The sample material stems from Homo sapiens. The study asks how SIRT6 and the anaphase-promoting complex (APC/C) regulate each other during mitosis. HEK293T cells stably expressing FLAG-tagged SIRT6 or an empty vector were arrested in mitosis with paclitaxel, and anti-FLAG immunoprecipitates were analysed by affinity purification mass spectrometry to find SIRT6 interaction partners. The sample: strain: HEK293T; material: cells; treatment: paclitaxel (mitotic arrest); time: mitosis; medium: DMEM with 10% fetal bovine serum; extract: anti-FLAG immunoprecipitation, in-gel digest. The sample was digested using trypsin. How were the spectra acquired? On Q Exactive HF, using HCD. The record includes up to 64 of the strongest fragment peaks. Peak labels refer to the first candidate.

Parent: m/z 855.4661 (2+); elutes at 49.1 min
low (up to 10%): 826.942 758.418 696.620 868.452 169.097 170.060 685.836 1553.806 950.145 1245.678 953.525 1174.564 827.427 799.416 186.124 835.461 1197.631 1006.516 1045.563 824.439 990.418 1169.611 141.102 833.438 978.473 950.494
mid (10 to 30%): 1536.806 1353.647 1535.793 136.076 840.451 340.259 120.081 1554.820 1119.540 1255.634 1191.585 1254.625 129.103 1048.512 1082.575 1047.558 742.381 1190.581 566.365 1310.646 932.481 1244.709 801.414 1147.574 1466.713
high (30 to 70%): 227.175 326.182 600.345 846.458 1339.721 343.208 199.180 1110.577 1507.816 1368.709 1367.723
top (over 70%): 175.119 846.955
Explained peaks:
175.119,y(1)
343.208,y(3)
600.345,y(6)
685.836,y(13)^2+
742.381,y(14)^2+
227.175,b(2)
340.259,b(3)
1110.577,b(10)
1254.625,b(12)
1367.723,b(13)
1535.793,b(15)
326.182,y(3)-NH3
1048.512,y(10)-NH3
1119.540,y(11)-NH3
1190.581,y(12)-NH3
1353.647,y(13)-NH3
1466.713,y(14)-NH3
199.180,a(2)
1339.721,a(13)
1507.816,a(15)
846.955,p-NH3^2+
141.102,internal PA-CO
169.097,internal PA
136.076,imm Y
1191.585,y(12)-NH3 iso1
1255.634,b(12) iso1
1536.806,b(15) iso1
Call: LLIYAASNLESGIPAR plus a sodium ion in place of a proton (+21.982 Da), site not determined
Estimated probability: 90%
Other contenders: none close
Neutral mass: 1708.918 Da